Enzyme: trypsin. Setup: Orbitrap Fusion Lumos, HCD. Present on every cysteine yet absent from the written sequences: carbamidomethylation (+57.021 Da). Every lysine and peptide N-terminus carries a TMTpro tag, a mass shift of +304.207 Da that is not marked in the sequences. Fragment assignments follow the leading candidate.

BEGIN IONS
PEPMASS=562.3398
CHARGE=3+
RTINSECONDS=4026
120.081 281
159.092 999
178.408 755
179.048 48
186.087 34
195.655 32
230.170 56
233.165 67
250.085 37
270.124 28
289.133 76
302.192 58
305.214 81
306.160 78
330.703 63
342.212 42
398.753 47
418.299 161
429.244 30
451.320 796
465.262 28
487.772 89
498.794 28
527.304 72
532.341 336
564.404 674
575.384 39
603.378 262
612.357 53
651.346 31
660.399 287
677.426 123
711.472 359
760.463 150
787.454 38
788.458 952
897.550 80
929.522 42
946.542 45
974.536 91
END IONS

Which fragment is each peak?
451.320 (y_1 +K) | 564.404 (y_2 +L) | 711.472 (y_3 +F) | 897.550 (y_4 +W) | 418.299 (b_1 +L) | 532.341 (b_2 +N) | 603.378 (b_3 +A) | 660.399 (b_4 +G) | 788.458 (b_5 +Q) | 974.536 (b_6 +W) | 575.384 (a_3) | 760.463 (a_5) | 946.542 (a_6) | 186.087 (int. NA) | 120.081 (immonium F) | 159.092 (immonium W) | 305.214 (cleaved tag)

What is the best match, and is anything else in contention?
{"LNAGQWFLK": "99%"}